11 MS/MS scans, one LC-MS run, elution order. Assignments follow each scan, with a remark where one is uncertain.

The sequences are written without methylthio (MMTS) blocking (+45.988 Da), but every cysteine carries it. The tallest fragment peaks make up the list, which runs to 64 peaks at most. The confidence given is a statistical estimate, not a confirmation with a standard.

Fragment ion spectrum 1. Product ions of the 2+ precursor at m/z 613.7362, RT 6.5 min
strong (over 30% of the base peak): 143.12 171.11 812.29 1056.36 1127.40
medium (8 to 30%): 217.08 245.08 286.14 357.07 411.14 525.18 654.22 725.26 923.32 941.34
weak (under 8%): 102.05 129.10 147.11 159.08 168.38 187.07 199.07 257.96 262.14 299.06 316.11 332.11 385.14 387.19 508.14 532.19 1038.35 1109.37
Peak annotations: 147.11 -> y1+; 262.14 -> y2+; 411.14 -> y3+; 525.18 -> y4+; 654.22 -> y5+; 725.26 -> y6+; 812.29 -> y7+; 941.34 -> y8+; 1056.36 -> y9+; 1127.40 -> y10+; 171.11 -> b2+; 286.14 -> b3+; 129.10 -> y1-H2O+; 923.32 -> y8-H2O+; 1038.35 -> y9-H2O+; 143.12 -> a2+; 159.08 -> internal-SA; 187.07 -> internal-AD; 199.07 -> internal-ES-H2O; 217.08 -> internal-ES; 245.08 -> internal-DE; 316.11 -> internal-ADE; 332.11 -> internal-DES; 102.05 -> imm E
Putative peptide: VADESAENCDK
Assignment confidence: 0.99
Also possible: nothing close
Modified residues: only the fixed ones
Termini: one end was not made by the enzyme

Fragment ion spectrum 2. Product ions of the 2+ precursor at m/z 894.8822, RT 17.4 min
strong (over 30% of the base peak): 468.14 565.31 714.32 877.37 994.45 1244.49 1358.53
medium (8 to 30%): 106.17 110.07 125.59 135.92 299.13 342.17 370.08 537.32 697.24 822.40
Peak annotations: 822.40 -> y8+; 994.45 -> y10+; 1244.49 -> y12+; 1358.53 -> y13+; 299.13 -> b3-H2O+
Putative peptide: TTNLNTCGDSAETASTR at M+1
Assignment confidence: 0.90
Also possible: nothing close
Modified residues: only the fixed ones

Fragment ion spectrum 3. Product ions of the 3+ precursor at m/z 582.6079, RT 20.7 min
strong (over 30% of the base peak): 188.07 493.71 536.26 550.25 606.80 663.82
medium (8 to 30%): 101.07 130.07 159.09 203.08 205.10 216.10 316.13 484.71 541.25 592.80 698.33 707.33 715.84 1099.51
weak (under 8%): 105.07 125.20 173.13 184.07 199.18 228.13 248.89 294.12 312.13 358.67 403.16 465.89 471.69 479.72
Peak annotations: no assignments
Putative peptide: none found

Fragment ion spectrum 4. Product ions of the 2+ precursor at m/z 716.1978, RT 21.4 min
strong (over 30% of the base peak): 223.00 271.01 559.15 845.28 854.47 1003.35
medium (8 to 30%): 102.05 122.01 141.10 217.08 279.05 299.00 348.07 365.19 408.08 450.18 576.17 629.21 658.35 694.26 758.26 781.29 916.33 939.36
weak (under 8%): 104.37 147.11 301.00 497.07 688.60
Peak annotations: 147.11 -> y1+; 365.19 -> y3+; 629.21 -> y5+; 758.26 -> y6+; 845.28 -> y7+; 916.33 -> y8+; 1003.35 -> y9+; 299.00 -> b2+; 450.18 -> y4-CH4SO+; 694.26 -> y6-CH4SO+; 939.36 -> y9-CH4SO+; 497.07 -> b4-H2O+; 122.01 -> a1+; 271.01 -> a2+; 102.05 -> imm E
Putative peptide: CCESASEDCM[+15.9949]AK at M+1
Assignment confidence: 0.99
Also possible: nothing close
Modified residues: oxidation on M10

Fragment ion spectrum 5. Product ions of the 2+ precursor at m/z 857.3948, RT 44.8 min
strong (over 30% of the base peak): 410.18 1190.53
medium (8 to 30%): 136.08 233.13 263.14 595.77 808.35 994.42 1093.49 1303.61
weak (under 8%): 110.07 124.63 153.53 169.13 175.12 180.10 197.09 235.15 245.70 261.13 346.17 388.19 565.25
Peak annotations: 175.12 -> y1+; 565.25 -> y4+; 808.35 -> y6+; 994.42 -> y8+; 1093.49 -> y9+; 1190.53 -> y10+; 595.77 -> y10++; 1303.61 -> y11+; 263.14 -> b2+; 410.18 -> b3+; 235.15 -> a2+; 233.13 -> internal-M[+15.9949]L-CO; 261.13 -> internal-M[+15.9949]L; 136.08 -> imm Y
Putative peptide: YVM[+15.9949]LPVADQDQCIR at M+1
Assignment confidence: 0.99
Also possible: nothing close
Modified residues: oxidation on M3

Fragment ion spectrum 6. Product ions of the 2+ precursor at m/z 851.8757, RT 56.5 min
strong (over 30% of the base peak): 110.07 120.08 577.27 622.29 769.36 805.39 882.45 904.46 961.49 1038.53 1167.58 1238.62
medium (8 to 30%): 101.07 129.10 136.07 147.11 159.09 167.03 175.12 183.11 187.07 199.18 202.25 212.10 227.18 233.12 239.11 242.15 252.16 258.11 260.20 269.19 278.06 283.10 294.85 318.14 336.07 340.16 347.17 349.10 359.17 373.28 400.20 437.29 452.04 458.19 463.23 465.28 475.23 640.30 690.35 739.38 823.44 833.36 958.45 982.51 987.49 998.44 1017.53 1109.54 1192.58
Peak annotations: 175.12 -> y1+; 347.17 -> y3+; 475.23 -> y4+; 622.29 -> y5+; 769.36 -> y6+; 882.45 -> y7+; 1038.53 -> y9+; 1167.58 -> y10+; 1238.62 -> y11+; 187.07 -> b2+; 336.07 -> b3+; 258.11 -> internal-AEG; 349.10 -> internal-CQA; 101.07 -> imm Q; 120.08 -> imm F
Putative peptide: GECQAEGVLFFQGDR at M+1
Assignment confidence: 0.99
Also possible: nothing close
Modified residues: only the fixed ones

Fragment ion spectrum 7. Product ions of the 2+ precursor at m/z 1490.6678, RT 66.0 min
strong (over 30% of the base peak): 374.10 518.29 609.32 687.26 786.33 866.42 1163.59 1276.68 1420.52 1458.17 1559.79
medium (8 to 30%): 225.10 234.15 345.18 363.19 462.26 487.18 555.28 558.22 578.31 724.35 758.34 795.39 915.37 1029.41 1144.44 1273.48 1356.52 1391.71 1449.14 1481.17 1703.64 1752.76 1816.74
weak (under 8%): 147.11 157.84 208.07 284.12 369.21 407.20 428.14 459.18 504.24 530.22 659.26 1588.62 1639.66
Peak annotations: 147.11 -> y1+; 234.15 -> y2+; 363.19 -> y3+; 462.26 -> y4+; 609.32 -> y5+; 724.35 -> y6+; 795.39 -> y7+; 866.42 -> y8+; 1163.59 -> y11+; 1276.68 -> y12+; 1391.71 -> y13+; 1559.79 -> y15+; 225.10 -> b2+; 374.10 -> b3+; 487.18 -> b4+; 558.22 -> b5+; 687.26 -> b6+; 786.33 -> b7+; 915.37 -> b8+; 1029.41 -> b9+; 1144.44 -> b10+; 1273.48 -> b11+; 1420.52 -> b12+; 1588.62 -> b14+; 1703.64 -> b15+; 345.18 -> y3-H2O+; 1356.52 -> b12-CH4SO+; 459.18 -> a4+; 530.22 -> a5+; 659.26 -> a6+; 758.34 -> a7+; 1458.17 -> prec-CH4SO++; 1481.17 -> prec-H2O++; 284.12 -> internal-PAD; 369.21 -> internal-PSLA; 555.28 -> internal-PSLAAD
Putative peptide: SHCIAEVENDEM[+15.9949]PADLPSLAADFVESK at M+1
Assignment confidence: 0.90
Also possible: nothing close
Modified residues: oxidation on M12

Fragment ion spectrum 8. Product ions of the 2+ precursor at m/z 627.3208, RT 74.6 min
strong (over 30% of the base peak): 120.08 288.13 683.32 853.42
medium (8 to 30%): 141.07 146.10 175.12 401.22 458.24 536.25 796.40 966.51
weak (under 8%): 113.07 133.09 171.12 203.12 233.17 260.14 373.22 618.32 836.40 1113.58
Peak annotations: 175.12 -> y1+; 796.40 -> y6+; 853.42 -> y7+; 1113.58 -> y9+; 141.07 -> b1+; 401.22 -> b3+; 458.24 -> b4+; 836.40 -> y7-NH3+; 113.07 -> a1+; 373.22 -> a3+; 618.32 -> prec-H2O++; 120.08 -> imm F
Putative peptide: [+26.0157]-NIFGRYSSQR
Assignment confidence: 0.25
Also possible: [+26.0157]-NFIGRYSSQR - 0.05
These differ by one swap of neighbours.

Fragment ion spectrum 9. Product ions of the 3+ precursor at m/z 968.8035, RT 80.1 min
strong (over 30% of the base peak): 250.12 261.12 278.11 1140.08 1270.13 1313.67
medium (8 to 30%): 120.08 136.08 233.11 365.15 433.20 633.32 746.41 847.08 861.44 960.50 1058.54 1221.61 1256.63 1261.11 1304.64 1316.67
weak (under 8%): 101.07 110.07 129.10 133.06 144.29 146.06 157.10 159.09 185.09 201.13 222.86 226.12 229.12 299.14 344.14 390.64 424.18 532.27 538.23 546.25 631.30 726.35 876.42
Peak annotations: 433.20 -> y4+; 532.27 -> y5+; 633.32 -> y6+; 746.41 -> y7+; 861.44 -> y8+; 960.50 -> y9+; 1316.67 -> y12+; 1058.54 -> y19++; 1140.08 -> y20++; 1221.61 -> y21++; 1270.13 -> y22++; 1313.67 -> y23++; 278.11 -> b2+; 365.15 -> b3+; 129.10 -> y1-H2O+; 1261.11 -> y22-H2O++; 1304.64 -> y23-H2O++; 250.12 -> a2+; 157.10 -> internal-VG; 185.09 -> internal-SP; 229.12 -> internal-ID; 538.23 -> internal-PYYN; 101.07 -> imm Q; 136.08 -> imm Y
Putative peptide: NYSPYYNTIDDLKDQIVDLTVGN[+0.9840]NK at M+1
Assignment confidence: 0.90
Also possible: nothing close
Modified residues: deamidation on N23

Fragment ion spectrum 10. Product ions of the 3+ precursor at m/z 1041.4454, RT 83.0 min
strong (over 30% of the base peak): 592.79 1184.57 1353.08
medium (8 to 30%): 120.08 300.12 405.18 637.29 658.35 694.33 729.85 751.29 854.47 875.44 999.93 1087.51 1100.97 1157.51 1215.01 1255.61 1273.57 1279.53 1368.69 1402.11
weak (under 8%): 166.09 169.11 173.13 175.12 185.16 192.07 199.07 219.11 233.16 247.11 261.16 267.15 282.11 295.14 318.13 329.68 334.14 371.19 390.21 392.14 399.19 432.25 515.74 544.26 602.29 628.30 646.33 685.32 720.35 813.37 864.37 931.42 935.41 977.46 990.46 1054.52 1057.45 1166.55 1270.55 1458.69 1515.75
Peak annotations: 175.12 -> y1+; 390.21 -> y3+; 602.29 -> y5+; 751.29 -> y6+; 864.37 -> y7+; 977.46 -> y8+; 935.41 -> y15++; 999.93 -> y16++; 1057.45 -> y17++; 1100.97 -> y18++; 1157.51 -> y19++; 1215.01 -> y20++; 1279.53 -> y21++; 1353.08 -> y22++; 318.13 -> b3+; 1270.55 -> y21-H2O++; 199.07 -> b2-H2O+; 300.12 -> b3-H2O+; 399.19 -> b4-H2O+; 392.14 -> internal-FED; 120.08 -> imm F
Putative peptide: ESTVFEDLSDEAERDEYELLCPDNTR at M+1
Assignment confidence: 0.99
Also possible: nothing close
Modified residues: only the fixed ones

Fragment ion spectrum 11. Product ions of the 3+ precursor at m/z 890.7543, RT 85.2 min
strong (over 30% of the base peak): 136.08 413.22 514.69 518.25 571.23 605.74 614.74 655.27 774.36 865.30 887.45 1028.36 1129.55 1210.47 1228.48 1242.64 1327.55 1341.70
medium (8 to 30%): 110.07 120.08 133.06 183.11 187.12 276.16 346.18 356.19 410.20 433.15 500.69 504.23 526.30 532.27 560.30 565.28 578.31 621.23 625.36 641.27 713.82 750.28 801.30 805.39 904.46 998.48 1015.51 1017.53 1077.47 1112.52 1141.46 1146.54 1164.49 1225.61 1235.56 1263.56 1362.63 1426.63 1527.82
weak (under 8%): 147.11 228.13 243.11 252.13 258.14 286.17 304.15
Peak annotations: 147.11 -> y1+; 276.16 -> y2+; 413.22 -> y3+; 526.30 -> y4+; 625.36 -> y5+; 774.36 -> y6+; 887.45 -> y7+; 1015.51 -> y8+; 1129.55 -> y9+; 565.28 -> y9++; 1242.64 -> y10+; 1341.70 -> y11+; 1527.82 -> y13+; 304.15 -> b2+; 621.23 -> b5+; 750.28 -> b6+; 865.30 -> b7+; 433.15 -> b7++; 1028.36 -> b8+; 514.69 -> b8++; 1141.46 -> b9+; 571.23 -> b9++; 1228.48 -> b10+; 614.74 -> b10++; 1327.55 -> b11+; 1426.63 -> b12+; 713.82 -> b12++; 258.14 -> y2-H2O+; 998.48 -> y8-NH3+; 1112.52 -> y9-NH3+; 1225.61 -> y10-NH3+; 801.30 -> b7-CH4SO+; 1164.49 -> b10-CH4SO+; 1210.47 -> b10-H2O+; 605.74 -> b10-H2O++; 1263.56 -> b11-CH4SO+; 655.27 -> b11-H2O++; 1362.63 -> b12-CH4SO+; 243.11 -> internal-NQ; 356.19 -> internal-LNQ; 110.07 -> imm H; 136.08 -> imm Y
Putative peptide: RM[+15.9949]PCAEDYLSVVLNQLCVLHEK at M+2
Assignment confidence: 0.99
Also possible: nothing close
Modified residues: oxidation on M2

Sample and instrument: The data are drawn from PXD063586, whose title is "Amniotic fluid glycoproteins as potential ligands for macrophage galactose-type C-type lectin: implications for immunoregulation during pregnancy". This one is from Homo sapiens. Lectin (MGL, WFL, VVL) pull-down from amniotic fluid; TCEP reduction, MMTS alkylation, trypsin digestion; Evosep One with PepSep C18 column (44 or 88 min gradient); Orbitrap Exploris 480, positive mode, DDA top 40, HCD. Conditions of this sample: material: amniotic fluid. Protease for the digest: trypsin. Source instrument: Orbitrap Exploris 480.